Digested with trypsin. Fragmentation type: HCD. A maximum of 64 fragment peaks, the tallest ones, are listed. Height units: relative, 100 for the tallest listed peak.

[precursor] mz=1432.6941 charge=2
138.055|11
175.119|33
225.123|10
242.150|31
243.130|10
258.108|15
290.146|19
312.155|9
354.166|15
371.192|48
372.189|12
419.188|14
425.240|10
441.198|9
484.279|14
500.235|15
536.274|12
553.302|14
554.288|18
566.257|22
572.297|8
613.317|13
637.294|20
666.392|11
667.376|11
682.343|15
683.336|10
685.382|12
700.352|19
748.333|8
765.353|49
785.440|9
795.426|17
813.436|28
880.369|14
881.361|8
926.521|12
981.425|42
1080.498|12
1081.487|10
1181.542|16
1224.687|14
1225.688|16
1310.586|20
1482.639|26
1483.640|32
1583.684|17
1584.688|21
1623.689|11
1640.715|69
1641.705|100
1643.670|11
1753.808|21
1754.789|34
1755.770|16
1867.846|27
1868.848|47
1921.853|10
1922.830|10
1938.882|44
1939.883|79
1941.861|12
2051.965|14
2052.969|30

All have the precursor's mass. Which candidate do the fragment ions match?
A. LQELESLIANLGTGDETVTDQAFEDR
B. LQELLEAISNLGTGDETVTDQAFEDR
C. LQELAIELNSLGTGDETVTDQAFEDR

A fits best. Matches (b and y ions) = 24 for A, 20 for B and 19 for C.

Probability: 99%
Peak labels: y1 = 175.12, y2 = 290.15, y3 = 419.19, y4 = 566.26, y5 = 637.29, y6 = 765.35, y8 = 981.43, y9 = 1080.50, y10 = 1181.54, y11 = 1310.59, y13 = 1482.64, y14 = 1583.68, y15 = 1640.72, y17 = 1867.85, y18 = 1938.88, y19 = 2051.97, b2 = 242.15, b3 = 371.19, b4 = 484.28, b5 = 613.32, b6 = 700.35, b7 = 813.44, b8 = 926.52, b11 = 1224.69, y6-NH3 = 748.33, y15-NH3 = 1623.69, y18-NH3 = 1921.85, b2-NH3 = 225.12, b3-NH3 = 354.17, b6-H2O = 682.34, b7-H2O = 795.43, a7 = 785.44, QE internal = 258.11, QELE internal = 500.24, b11 iso1 = 1225.69, y13 iso1 = 1483.64, y14 iso1 = 1584.69, y15 iso1 = 1641.71, y17 iso1 = 1868.85, y18 iso1 = 1939.88, y19 iso1 = 2052.97